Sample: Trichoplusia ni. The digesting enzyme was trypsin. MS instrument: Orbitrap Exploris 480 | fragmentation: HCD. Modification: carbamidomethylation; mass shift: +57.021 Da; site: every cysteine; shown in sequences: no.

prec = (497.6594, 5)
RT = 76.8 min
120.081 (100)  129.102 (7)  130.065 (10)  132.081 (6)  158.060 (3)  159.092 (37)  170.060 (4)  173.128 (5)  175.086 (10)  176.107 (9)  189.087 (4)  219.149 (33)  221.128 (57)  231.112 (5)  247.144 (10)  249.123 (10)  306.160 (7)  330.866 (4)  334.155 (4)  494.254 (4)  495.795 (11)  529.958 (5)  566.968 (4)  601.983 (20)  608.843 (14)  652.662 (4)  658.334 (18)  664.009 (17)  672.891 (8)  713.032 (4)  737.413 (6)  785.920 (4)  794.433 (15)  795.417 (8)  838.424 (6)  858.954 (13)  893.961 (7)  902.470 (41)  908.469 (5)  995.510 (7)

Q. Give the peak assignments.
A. y8^2 = 495.80, y8^3 = 330.87, y10^2 = 608.84, y11^2 = 672.89, y12^2 = 737.41, y13^2 = 794.43, y13^3 = 529.96, y14^2 = 858.95, y15^2 = 902.47, y15^3 = 601.98, y16^2 = 995.51, y16^3 = 664.01, y17^3 = 713.03, b2 = 247.14, y1-H2O = 129.10, y13-NH3^2 = 785.92, y15-NH3^2 = 893.96, a2 = 219.15, parent-NH3^5 = 494.25, internal FT-CO = 221.13, internal FT-H2O = 231.11, internal FT = 249.12, internal FW-CO = 306.16, internal FW = 334.16, F immonium = 120.08, W immonium = 159.09

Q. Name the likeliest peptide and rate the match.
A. VFTFWSENEKPEVRRFGVEK
Assignment confidence: 99%

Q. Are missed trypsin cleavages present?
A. The chain stayed uncut after R14 and R15, which makes 2.

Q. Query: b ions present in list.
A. b2.

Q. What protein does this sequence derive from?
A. Sequestosome-1-like isoform X1 (LOC113496361, A0A7E5VT66), residues 9 to 28.

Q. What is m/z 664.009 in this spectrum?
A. Assignment for m/z 664.009: y16^3, i.e. the last 16 residues (WSENEKPEVRRFGVEK), charge 3+.